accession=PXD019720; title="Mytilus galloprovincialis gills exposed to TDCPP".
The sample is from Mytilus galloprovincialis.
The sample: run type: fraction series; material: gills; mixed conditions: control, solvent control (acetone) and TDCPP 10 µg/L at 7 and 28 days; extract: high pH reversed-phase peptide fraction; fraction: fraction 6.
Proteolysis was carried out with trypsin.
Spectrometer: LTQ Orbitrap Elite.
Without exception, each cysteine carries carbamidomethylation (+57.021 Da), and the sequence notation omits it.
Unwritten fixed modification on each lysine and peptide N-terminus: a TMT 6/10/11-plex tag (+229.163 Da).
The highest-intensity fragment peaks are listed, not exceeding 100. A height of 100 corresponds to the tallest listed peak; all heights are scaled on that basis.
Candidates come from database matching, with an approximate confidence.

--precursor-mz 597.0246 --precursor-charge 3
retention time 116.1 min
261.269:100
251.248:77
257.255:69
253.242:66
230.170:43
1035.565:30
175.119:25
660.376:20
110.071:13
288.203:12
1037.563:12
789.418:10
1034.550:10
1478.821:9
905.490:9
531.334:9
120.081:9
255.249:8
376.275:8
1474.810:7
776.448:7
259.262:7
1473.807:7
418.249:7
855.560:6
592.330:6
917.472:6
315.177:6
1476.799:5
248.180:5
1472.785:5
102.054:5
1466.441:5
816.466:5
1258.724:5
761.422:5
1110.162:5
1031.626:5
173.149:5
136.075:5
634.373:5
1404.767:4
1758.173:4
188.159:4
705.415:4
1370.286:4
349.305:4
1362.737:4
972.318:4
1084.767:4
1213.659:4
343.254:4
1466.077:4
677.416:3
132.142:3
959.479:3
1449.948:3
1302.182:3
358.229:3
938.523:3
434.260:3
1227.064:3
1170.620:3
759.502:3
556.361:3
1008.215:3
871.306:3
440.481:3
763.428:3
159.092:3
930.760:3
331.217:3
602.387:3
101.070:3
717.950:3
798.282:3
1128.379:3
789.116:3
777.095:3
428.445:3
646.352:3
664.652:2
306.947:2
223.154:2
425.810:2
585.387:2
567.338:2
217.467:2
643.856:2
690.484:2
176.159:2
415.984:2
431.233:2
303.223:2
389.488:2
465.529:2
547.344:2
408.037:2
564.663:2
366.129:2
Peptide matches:
  TSLEEQLNKLR [strong]
Formula: C72[13C]8H139N19[15N]2O24 | Calculated mass: 1788.0511 Da | Explained intensity: 20% | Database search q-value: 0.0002 | Protein: Actinin alpha (MGAL_10B074205, A0A8B6H3U1) | Position in protein: 471-481
Marked peaks:
101.070,Imm-Q
102.054,Imm-E
175.119,y1
230.170,intact tag
288.203,y2
303.223,a1
331.217,b1
418.249,b2
531.334,b3
660.376,b4
759.502,y4
761.422,a5
789.418,b5
855.560,y5-NH3
917.472,b6
1258.724,y8